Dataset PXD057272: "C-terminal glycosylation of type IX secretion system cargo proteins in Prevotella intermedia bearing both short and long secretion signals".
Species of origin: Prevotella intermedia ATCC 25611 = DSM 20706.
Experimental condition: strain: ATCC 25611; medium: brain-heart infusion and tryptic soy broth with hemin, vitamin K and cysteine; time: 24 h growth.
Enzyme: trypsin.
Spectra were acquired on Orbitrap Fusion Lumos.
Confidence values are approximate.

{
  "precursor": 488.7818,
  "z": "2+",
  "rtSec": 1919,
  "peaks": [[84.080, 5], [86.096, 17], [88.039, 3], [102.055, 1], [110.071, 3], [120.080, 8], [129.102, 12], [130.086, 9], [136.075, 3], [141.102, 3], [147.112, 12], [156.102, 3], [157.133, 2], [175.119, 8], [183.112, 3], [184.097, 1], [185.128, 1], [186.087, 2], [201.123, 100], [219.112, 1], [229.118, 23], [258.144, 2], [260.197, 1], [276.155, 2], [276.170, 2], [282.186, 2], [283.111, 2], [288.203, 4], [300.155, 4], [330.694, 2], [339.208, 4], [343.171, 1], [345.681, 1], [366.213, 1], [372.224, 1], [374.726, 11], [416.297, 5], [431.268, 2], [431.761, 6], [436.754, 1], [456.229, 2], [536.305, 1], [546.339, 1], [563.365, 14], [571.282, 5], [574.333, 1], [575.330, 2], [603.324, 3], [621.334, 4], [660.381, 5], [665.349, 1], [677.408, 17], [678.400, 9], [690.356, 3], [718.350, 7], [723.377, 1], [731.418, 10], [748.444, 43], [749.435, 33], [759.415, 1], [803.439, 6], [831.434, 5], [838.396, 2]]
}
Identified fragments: a2 (201.123) | y6 (748.444) | b2 (229.118) | immonium L/I (86.096) | y5 (677.408) | y4 (563.365) | y6++ (374.726) | y6-NH3 (731.418) | y1 (175.119) | immonium F (120.080) | immonium K-NH3 (84.080) | y5-NH3 (660.381) | y3 (416.297) | y2 (288.203) | y5++ (339.208) | b3 (300.155) | a1 (88.039) | int. AN (186.087) | y5-NH3++ (330.694) | y7++ (431.268) | y4++ (282.186) | int. IA-CO (157.133) | int. FK (276.170) | int. IA (185.128) | y6-NH3++ (366.213) | y4-NH3 (546.339)
Best candidate: DIANFKLR [high, 99%]
Formula: C44H73N13O12 | Share of listed intensity explained: 66% | Bonds covered: 7 of 7 | Source protein: Large ribosomal subunit protein uL5 (rplE, A0A0H5B2S4) | Location: 75-82 | Measured neutral mass: 975.549 Da | Order not shown by the fragments: none